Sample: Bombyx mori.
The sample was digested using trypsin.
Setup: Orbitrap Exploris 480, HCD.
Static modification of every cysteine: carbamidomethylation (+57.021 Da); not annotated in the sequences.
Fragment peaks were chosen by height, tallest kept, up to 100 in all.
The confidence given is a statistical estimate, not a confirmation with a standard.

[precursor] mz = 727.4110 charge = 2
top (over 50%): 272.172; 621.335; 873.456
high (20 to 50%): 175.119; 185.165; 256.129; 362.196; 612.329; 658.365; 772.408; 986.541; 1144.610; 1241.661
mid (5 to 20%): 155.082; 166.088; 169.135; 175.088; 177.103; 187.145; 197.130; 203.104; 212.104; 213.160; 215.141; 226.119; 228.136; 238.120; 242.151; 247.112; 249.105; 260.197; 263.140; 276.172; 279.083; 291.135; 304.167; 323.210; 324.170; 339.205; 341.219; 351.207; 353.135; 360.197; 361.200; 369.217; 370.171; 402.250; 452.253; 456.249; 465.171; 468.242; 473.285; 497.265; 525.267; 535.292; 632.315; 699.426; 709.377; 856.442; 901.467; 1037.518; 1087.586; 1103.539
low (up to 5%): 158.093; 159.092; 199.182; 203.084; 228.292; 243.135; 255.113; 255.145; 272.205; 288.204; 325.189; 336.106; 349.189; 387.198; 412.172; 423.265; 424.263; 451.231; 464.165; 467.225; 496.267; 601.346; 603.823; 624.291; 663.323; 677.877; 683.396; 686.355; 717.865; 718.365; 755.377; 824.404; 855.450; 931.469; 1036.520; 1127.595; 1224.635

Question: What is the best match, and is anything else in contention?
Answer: {"VLPGTITNGQANIR": "high"}

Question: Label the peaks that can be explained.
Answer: 155.082 [internal-PG]; 158.093 [y(1)-NH3]; 175.119 [y(1)]; 185.165 [a(2)]; 187.145 [internal-TI-CO]; 197.130 [internal-TI-H2O]; 213.160 [b(2)]; 215.141 [internal-TI]; 228.136 [internal-NI]; 238.120 [internal-PGT-H2O]; 256.129 [internal-PGT]; 288.204 [y(2)]; 369.217 [internal-LPGT]; 402.250 [y(3)]; 473.285 [y(4)]; 535.292 [y(10)-H2O++]; 601.346 [y(5)]; 612.329 [y(12)-H2O++]; 621.335 [y(12)++]; 658.365 [y(6)]; 677.877 [y(13)++]; 755.377 [y(7)-NH3]; 772.408 [y(7)]; 855.450 [y(8)-H2O]; 873.456 [y(8)]; 986.541 [y(9)]; 1087.586 [y(10)]; 1144.610 [y(11)]; 1224.635 [y(12)-NH3]; 1241.661 [y(12)]

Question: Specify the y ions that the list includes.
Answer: y1, y2, y3, y4, y5, y6, y7, y8, y9, y10, y11, y12 and y13.

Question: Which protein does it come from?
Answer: Nesprin-1 (A0A8R2LZE5), residues 4350 to 4363; the same sequence is also encoded elsewhere (other genes: 8).